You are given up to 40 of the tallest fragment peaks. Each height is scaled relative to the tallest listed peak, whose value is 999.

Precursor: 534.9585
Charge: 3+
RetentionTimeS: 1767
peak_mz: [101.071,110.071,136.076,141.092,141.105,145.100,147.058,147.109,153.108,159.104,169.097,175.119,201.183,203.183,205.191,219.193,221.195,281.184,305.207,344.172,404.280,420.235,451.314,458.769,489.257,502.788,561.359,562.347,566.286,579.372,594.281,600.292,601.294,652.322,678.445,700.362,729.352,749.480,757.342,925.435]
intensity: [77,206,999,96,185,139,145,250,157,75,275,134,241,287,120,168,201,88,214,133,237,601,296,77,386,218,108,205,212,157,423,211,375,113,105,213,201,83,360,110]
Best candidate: (+304.21)-DC(+71.04)YPAVQK(+304.21)
Estimated confidence: 0.90
Elemental formula: C57[13C]14H115N17[15N]2O20S
Monoisotopic mass: 1601.8697 Da
Precursor error: -10.0 ppm
Matched intensity: 50%
Bonds covered: 7 of 7
Taxon: Capra hircus
Ions assigned: {"Imm-Q": 101.071, "Imm-Y": 136.076, "internal PA": 169.097, "cleaved tag": 305.207, "b1": 420.235, "y1": 451.314, "y2-H2O": 561.359, "y2-NH3": 562.347, "a2": 566.286, "y2": 579.372, "b2": 594.281, "y3": 678.445, "a3": 729.352, "y4": 749.480, "b3": 757.342, "b5": 925.435}

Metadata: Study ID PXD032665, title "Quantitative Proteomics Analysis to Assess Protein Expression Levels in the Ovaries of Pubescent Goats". In terms of species, the sample is from Capra hircus. Sample details: strain: Anhui white goat; material: ovary; itraq mix: prepubertal and pubertal ovaries. The proteins underwent trypsin digestion. The spectra were recorded on Q Exactive HF.